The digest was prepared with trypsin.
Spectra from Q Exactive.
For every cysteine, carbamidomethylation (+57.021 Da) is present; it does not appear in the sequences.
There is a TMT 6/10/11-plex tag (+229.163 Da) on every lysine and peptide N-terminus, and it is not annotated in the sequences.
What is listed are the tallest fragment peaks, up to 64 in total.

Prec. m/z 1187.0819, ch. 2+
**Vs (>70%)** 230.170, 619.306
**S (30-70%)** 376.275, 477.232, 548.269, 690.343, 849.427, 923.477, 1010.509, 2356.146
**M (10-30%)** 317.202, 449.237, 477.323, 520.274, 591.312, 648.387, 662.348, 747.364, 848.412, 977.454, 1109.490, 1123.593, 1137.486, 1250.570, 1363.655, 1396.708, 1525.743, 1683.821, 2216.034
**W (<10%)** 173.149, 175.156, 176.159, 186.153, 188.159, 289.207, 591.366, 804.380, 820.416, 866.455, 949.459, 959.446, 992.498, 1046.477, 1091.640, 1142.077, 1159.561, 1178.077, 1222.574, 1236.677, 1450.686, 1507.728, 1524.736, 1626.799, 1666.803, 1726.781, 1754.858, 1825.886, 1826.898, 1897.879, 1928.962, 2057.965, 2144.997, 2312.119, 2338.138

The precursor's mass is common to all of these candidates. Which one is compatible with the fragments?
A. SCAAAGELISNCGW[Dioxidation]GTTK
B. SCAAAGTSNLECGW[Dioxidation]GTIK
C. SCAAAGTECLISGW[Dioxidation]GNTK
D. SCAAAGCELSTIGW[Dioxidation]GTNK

C, SCAAAGTECLISGW[Dioxidation]GNTK. b and y ions matched: 12 for A, 13 for B, 27 for C and 17 for D.

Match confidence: 90%
Peak assignments:
230.170: cleaved tag
289.207: a1
317.202: b1
376.275: y1
449.237: a2
477.232: b2
477.323: y2
520.274: a3
548.269: b3
591.312: a4
591.366: y3
619.306: b4
648.387: y4
662.348: a5
690.343: b5
747.364: b6
820.416: a7
848.412: b7
849.427: y5-NH3
866.455: y5
923.477: y6
949.459: a8
959.446: b8-H2O
977.454: b8
992.498: y7-H2O
1010.509: y7
1109.490: a9
1123.593: y8
1137.486: b9
1178.077: precursor-H2O 2+
1222.574: a10
1236.677: y9
1250.570: b10
1363.655: b11
1396.708: y10
1450.686: b12
1525.743: y11
1626.799: y12
1666.803: y13-NH3
1683.821: y13
1754.858: y14
1825.886: y15
1826.898: y15 13C